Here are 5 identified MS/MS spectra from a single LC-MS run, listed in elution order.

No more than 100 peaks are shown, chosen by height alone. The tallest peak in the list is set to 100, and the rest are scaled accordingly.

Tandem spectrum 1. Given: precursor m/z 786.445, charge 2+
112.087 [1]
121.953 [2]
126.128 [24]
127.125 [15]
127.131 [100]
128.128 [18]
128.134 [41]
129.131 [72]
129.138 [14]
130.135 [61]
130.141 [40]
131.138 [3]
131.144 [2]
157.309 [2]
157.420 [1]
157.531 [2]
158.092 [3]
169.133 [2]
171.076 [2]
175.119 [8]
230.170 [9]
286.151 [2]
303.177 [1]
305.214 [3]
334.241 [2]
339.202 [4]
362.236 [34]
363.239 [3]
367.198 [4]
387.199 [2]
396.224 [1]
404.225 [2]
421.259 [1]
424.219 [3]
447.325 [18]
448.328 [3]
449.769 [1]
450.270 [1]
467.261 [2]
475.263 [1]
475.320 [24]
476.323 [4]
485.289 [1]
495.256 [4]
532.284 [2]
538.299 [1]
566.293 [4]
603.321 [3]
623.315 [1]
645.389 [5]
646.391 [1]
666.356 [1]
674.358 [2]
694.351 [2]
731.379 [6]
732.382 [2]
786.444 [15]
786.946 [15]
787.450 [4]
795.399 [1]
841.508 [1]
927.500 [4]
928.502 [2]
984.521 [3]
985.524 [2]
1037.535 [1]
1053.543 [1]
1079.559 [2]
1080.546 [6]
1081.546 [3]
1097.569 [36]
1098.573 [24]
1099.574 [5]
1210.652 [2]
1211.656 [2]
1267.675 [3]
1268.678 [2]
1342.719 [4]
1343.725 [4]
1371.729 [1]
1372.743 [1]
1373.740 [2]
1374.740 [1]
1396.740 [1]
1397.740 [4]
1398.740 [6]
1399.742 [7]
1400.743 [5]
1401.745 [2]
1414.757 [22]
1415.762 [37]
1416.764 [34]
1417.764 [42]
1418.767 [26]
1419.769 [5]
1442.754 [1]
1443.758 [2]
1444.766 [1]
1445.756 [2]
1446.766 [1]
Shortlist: {"[+304.2071]-GIP[+15.9949]GPVGAAGATGAR": "probable, 90%"}
Theoretical neutral mass: 1570.8752 Da
Matched intensity: 72%
Bonds covered: 12 of 14
Explained peaks: 175.119 is y1 +R, 303.177 is y3 +GA, 404.225 is y4 +T, 475.263 is y5 +A, 532.284 is y6 +G, 603.321 is y7 +A, 674.358 is y8 +A, 731.379 is y9 +G, 927.500 is y11 +PV, 984.521 is y12 +G, 1097.569 is y13 +P[+15.9949], 1210.652 is y14 +I, 362.236 is b1 +[+304.2071]-G, 475.320 is b2 +I, 645.389 is b4 +P[+15.9949]G, 841.508 is b6 +PV, 158.092 is y1-NH3, 286.151 is y3-NH3, 387.199 is y4-NH3, 1079.559 is y13-H2O, 1080.546 is y13-NH3, 334.241 is a1, 447.325 is a2, 786.444 is parent^2+, 171.076 is int(P[+15.9949]G), 367.198 is int(P[+15.9949]GPV), 396.224 is int(PVGAA), 424.219 is int(P[+15.9949]GPVG), 495.256 is int(P[+15.9949]GPVGA), 112.087 is imm(R-NH3), 305.214 is whole tag, 126.128 is reporter ion, 127.125 is reporter ion, 127.131 is reporter ion, 128.128 is reporter ion, 128.134 is reporter ion, 129.131 is reporter ion, 129.138 is reporter ion, 130.135 is reporter ion, 130.141 is reporter ion, 131.138 is reporter ion, 131.144 is reporter ion, 363.239 is b1 isotope, 448.328 is a2 isotope, 476.323 is b2 isotope, 646.391 is b4 isotope, 732.382 is y9 isotope, 786.946 is parent^2+ isotope, 787.450 is parent^2+ 2nd isotope, 928.502 is y11 isotope, 985.524 is y12 isotope, 1081.546 is y13-NH3 isotope, 1098.573 is y13 isotope, 1099.574 is y13 2nd isotope, 1211.656 is y14 isotope

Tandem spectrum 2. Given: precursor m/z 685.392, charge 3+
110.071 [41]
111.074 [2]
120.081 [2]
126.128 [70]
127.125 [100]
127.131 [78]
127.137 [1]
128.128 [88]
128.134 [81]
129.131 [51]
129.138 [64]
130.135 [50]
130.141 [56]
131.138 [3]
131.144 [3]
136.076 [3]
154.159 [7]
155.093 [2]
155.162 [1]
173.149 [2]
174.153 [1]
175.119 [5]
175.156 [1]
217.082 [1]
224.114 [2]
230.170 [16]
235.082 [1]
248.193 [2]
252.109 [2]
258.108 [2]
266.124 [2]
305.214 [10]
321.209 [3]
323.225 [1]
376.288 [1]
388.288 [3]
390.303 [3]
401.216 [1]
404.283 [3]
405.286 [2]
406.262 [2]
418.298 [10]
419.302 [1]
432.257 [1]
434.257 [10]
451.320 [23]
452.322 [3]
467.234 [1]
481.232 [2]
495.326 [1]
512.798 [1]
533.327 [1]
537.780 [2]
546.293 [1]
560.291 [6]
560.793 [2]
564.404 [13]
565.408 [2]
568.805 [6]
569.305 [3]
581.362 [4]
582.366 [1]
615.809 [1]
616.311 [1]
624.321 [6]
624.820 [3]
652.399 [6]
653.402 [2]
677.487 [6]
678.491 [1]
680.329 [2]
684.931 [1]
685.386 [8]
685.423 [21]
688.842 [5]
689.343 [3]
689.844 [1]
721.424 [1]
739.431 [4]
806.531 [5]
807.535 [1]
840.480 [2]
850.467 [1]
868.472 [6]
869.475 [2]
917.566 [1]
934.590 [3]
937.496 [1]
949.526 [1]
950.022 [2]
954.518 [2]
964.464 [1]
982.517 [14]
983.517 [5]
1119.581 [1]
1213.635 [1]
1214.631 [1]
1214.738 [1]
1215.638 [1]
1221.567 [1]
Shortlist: {"[+304.2071]-LYASENHQEILK[+304.2071] via the M+1 peak": "confident, 99%"}
Theoretical neutral mass: 2052.1501 Da
Matched intensity: 87%
Bonds covered: 11 of 11
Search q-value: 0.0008
Explained peaks: 451.320 is y1 +K[+304.2071], 564.404 is y2 +L, 677.487 is y3 +I, 806.531 is y4 +E, 934.590 is y5 +Q, 418.298 is b1 +[+304.2071]-L, 581.362 is b2 +Y, 652.399 is b3 +A, 739.431 is b4 +S, 868.472 is b5 +E, 982.517 is b6 +N, 1119.581 is b7 +H, 560.291 is b7^2+, 624.321 is b8^2+ +Q, 688.842 is b9^2+ +E, 917.566 is y5-NH3, 721.424 is b4-H2O, 850.467 is b5-H2O, 615.809 is b8-NH3^2+, 680.329 is b9-NH3^2+, 390.303 is a1, 840.480 is a5, 954.518 is a6, 217.082 is int(SE), 224.114 is int(NH-CO), 252.109 is int(NH), 258.108 is int(QE), 266.124 is int(HQ), 110.071 is imm(H), 136.076 is imm(Y), 305.214 is whole tag, 126.128 is reporter ion, 127.125 is reporter ion, 127.131 is reporter ion, 127.137 is reporter ion, 128.128 is reporter ion, 128.134 is reporter ion, 129.131 is reporter ion, 129.138 is reporter ion, 130.135 is reporter ion, 130.141 is reporter ion, 131.138 is reporter ion, 131.144 is reporter ion, 111.074 is imm(H) isotope, 419.302 is b1 isotope, 452.322 is y1 isotope, 560.793 is b7^2+ isotope, 565.408 is y2 isotope, 582.366 is b2 isotope, 616.311 is b8-NH3^2+ isotope, 624.820 is b8^2+ isotope, 653.402 is b3 isotope, 678.491 is y3 isotope, 689.343 is b9^2+ isotope, 689.844 is b9^2+ 2nd isotope, 807.535 is y4 isotope, 869.475 is b5 isotope, 983.517 is b6 isotope

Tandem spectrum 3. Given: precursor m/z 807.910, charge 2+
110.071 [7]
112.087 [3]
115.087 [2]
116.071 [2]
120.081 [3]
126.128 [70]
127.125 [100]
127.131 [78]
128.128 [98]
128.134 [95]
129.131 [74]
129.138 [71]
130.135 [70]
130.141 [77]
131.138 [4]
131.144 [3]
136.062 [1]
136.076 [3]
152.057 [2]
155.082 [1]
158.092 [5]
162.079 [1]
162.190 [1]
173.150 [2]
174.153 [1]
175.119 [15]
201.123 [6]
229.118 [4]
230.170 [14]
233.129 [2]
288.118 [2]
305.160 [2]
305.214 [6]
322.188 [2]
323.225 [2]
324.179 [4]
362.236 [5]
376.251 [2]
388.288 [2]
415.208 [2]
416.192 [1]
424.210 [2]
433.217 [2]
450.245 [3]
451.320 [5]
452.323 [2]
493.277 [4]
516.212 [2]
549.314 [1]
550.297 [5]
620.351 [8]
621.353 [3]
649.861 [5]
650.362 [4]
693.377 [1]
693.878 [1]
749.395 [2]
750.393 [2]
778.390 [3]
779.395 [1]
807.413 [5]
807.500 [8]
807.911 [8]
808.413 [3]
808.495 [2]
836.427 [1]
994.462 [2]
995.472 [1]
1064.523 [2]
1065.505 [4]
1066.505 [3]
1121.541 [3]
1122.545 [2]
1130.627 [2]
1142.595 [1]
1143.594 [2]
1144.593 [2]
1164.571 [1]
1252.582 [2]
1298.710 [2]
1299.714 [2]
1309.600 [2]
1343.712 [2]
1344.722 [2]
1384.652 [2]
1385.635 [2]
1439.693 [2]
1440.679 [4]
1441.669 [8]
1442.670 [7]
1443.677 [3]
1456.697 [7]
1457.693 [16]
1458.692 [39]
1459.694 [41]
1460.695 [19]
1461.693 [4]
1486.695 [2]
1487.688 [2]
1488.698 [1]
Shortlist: {"[+304.2071]-GMGPMSEAVQFR via the M+1 peak": "confident, 99%"}
Theoretical neutral mass: 1612.8026 Da
Matched intensity: 76%
Bonds covered: 10 of 11
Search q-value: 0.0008
Explained peaks: 175.119 is y1 +R, 322.188 is y2 +F, 450.245 is y3 +Q, 549.314 is y4 +V, 620.351 is y5 +A, 749.395 is y6 +E, 836.427 is y7 +S, 1064.523 is y9 +PM, 1121.541 is y10 +G, 1252.582 is y11 +M, 362.236 is b1 +[+304.2071]-G, 493.277 is b2 +M, 550.297 is b3 +G, 778.390 is b5 +PM, 994.462 is b7 +SE, 1065.505 is b8 +A, 1164.571 is b9 +V, 1439.693 is b11 +QF, 158.092 is y1-NH3, 305.160 is y2-NH3, 433.217 is y3-NH3, 750.393 is a5, 807.413 is parent^2+, 288.118 is int(SEA), 516.212 is int(PMSEA), 112.087 is imm(R-NH3), 120.081 is imm(F), 305.214 is whole tag, 126.128 is reporter ion, 127.125 is reporter ion, 127.131 is reporter ion, 128.128 is reporter ion, 128.134 is reporter ion, 129.131 is reporter ion, 129.138 is reporter ion, 130.135 is reporter ion, 130.141 is reporter ion, 131.138 is reporter ion, 131.144 is reporter ion, 621.353 is y5 isotope, 779.395 is b5 isotope, 807.911 is parent^2+ isotope, 808.413 is parent^2+ 2nd isotope, 995.472 is b7 isotope, 1066.505 is b8 isotope, 1122.545 is y10 isotope

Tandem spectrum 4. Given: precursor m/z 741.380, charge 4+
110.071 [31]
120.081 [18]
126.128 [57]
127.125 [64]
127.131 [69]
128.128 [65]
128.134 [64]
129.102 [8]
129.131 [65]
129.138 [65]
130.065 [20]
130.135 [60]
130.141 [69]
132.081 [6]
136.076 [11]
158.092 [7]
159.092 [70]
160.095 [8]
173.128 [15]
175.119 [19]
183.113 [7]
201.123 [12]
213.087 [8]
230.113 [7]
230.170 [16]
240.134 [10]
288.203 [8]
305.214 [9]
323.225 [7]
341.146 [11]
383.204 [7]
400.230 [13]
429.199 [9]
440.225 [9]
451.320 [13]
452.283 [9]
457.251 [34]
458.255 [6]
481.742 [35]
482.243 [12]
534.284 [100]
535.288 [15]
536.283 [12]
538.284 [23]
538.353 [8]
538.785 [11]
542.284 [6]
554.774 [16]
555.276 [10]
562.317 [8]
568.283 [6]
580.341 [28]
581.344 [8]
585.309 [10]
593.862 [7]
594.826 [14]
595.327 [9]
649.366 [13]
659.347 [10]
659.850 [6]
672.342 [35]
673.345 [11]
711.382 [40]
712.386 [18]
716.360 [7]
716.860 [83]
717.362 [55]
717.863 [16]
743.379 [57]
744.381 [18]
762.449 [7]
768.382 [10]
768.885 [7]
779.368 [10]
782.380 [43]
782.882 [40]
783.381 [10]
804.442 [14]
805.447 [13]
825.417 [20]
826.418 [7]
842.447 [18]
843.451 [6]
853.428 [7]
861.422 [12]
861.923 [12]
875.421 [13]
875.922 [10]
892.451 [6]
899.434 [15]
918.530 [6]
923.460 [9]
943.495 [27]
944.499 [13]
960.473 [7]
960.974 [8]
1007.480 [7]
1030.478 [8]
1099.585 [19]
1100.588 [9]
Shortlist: {"[+304.2071]-NDPGHHIIEDMWLGVTVASQGPAGR via the M+1 peak": "confident, 99%"}
Theoretical neutral mass: 2960.4888 Da
Matched intensity: 78%
Bonds covered: 19 of 24
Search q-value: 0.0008
Explained peaks: 175.119 is y1 +R, 400.230 is y4 +PAG, 457.251 is y5 +G, 585.309 is y6 +Q, 672.342 is y7 +S, 743.379 is y8 +A, 842.447 is y9 +V, 943.495 is y10 +T, 1099.585 is y12 +GV, 534.284 is b2 +[+304.2071]-ND, 825.417 is b5 +PGH, 481.742 is b6^2+ +H, 538.284 is b7^2+ +I, 594.826 is b8^2+ +I, 659.347 is b9^2+ +E, 716.860 is b10^2+ +D, 782.380 is b11^2+ +M, 875.421 is b12^2+ +W, 960.473 is b14^2+ +LG, 158.092 is y1-NH3, 383.204 is y4-NH3, 440.225 is y5-NH3, 568.283 is y6-NH3, 173.128 is int(VT-CO), 183.113 is int(VT-H2O), 201.123 is int(VT), 213.087 is int(DP), 429.199 is int(PGHH), 542.284 is int(PGHHI), 110.071 is imm(H), 159.092 is imm(W), 305.214 is whole tag, 126.128 is reporter ion, 127.125 is reporter ion, 127.131 is reporter ion, 128.128 is reporter ion, 128.134 is reporter ion, 129.131 is reporter ion, 129.138 is reporter ion, 130.135 is reporter ion, 130.141 is reporter ion, 160.095 is imm(W) isotope, 458.255 is y5 isotope, 482.243 is b6^2+ isotope, 535.288 is b2 isotope, 538.785 is b7^2+ isotope, 595.327 is b8^2+ isotope, 659.850 is b9^2+ isotope, 673.345 is y7 isotope, 717.362 is b10^2+ isotope, 717.863 is b10^2+ 2nd isotope, 744.381 is y8 isotope, 782.882 is b11^2+ isotope, 783.381 is b11^2+ 2nd isotope, 826.418 is b5 isotope, 843.451 is y9 isotope, 875.922 is b12^2+ isotope, 944.499 is y10 isotope, 960.974 is b14^2+ isotope, 1100.588 is y12 isotope

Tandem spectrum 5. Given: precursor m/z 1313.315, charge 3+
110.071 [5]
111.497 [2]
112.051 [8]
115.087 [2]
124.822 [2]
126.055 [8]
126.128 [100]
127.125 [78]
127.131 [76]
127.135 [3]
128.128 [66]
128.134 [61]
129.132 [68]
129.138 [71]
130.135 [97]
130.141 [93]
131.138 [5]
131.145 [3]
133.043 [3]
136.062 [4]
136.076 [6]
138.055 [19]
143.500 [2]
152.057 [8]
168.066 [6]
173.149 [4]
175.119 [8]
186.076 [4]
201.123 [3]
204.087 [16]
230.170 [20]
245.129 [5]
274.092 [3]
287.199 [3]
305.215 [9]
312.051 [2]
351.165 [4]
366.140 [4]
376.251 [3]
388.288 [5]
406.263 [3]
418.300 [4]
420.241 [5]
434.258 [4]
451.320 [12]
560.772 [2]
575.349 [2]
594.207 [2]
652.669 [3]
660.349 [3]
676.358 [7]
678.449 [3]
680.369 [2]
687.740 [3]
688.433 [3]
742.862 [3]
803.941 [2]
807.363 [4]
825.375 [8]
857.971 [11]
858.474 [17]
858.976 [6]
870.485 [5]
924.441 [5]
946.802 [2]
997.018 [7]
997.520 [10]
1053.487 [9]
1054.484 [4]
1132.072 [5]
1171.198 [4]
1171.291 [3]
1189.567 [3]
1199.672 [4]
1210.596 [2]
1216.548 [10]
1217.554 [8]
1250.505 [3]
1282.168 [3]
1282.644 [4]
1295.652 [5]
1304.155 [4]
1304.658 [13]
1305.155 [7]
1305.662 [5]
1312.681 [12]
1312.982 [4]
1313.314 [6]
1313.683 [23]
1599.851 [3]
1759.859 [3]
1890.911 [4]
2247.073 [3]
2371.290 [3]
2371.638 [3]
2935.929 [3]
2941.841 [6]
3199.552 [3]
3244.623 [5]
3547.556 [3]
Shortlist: {"[+304.2071]-DGSC[+57.0215]TVEYIPFTPGDYDVNITFGGRPIPGSPFR via the M+2 peak": "probable, 90%"}
Theoretical neutral mass: 3934.9161 Da
Matched intensity: 74%
Bonds covered: 11 of 32
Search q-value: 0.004
Explained peaks: 175.119 is y1 +R, 660.349 is y6, 870.485 is y8 +PI, 857.971 is y16^2+, 997.018 is y18^2+ +YD, 1304.155 is y24^2+, 420.241 is b1 +[+304.2071]-D, 825.375 is b5, 924.441 is b6 +V, 1053.487 is b7 +E, 1216.548 is b8 +Y, 245.129 is y4-NH3^2+, 1295.652 is y24-NH3^2+, 807.363 is b5-H2O, 133.043 is imm(C(cam)), 136.076 is imm(Y), 305.215 is whole tag, 126.128 is reporter ion, 127.125 is reporter ion, 127.131 is reporter ion, 127.135 is reporter ion, 128.128 is reporter ion, 128.134 is reporter ion, 129.132 is reporter ion, 129.138 is reporter ion, 130.135 is reporter ion, 130.141 is reporter ion, 131.138 is reporter ion, 131.145 is reporter ion, 858.474 is y16^2+ isotope, 858.976 is y16^2+ 2nd isotope, 997.520 is y18^2+ isotope, 1054.484 is b7 isotope, 1217.554 is b8 isotope, 1304.658 is y24^2+ isotope, 1305.155 is y24^2+ 2nd isotope, 1305.662 is y24^2+ 3rd isotope

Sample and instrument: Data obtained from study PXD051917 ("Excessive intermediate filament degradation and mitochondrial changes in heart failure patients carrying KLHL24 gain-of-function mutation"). Sample: Homo sapiens. The protease here was trypsin. Instrument: Orbitrap Exploris 480 (fragmentation by HCD).